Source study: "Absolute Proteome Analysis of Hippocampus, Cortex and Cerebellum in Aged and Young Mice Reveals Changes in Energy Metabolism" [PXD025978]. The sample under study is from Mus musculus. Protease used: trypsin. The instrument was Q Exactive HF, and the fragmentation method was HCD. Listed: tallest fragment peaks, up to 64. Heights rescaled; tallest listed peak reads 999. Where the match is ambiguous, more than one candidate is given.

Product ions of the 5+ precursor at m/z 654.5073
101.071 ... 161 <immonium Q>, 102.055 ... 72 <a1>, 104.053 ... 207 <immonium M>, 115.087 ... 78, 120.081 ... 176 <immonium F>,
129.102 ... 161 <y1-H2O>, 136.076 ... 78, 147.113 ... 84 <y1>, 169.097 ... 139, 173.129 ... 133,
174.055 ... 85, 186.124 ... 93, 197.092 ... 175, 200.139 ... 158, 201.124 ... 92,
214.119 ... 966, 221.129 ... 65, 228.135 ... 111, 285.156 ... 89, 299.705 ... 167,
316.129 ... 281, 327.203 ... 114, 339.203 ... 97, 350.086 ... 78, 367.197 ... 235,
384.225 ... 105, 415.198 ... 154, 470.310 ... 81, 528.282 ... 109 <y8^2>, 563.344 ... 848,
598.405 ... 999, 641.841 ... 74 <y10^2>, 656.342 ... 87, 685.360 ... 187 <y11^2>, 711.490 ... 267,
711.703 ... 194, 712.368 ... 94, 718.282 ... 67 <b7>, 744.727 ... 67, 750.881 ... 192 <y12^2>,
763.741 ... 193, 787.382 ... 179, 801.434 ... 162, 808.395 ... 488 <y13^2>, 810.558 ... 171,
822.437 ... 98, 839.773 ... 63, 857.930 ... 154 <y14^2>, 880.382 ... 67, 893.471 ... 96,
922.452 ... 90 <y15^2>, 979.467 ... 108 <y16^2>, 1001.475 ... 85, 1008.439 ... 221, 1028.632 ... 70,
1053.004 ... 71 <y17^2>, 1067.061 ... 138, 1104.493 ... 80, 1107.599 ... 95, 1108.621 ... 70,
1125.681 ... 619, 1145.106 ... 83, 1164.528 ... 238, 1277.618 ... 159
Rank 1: EAQNTCAMLTTFNEVDMSNIQEMRARHK
Conf.: 90%
Also possible: none
Elemental formula: C133H218N42O46S4 | Error: +3.3 ppm | Cleavages seen: 11 of 27 | From protein: Dihydrolipoyllysine-residue succinyltransferase component of 2-oxoglutarate dehydrogenase complex, mitochondrial (Dlst, Q9D2G2) | Location: 241-268 | Organism: Mus musculus | Observed mass: 3267.500 Da | Order not shown by the fragments: E1-A7, M8-T11, N19-I20, Q21-H27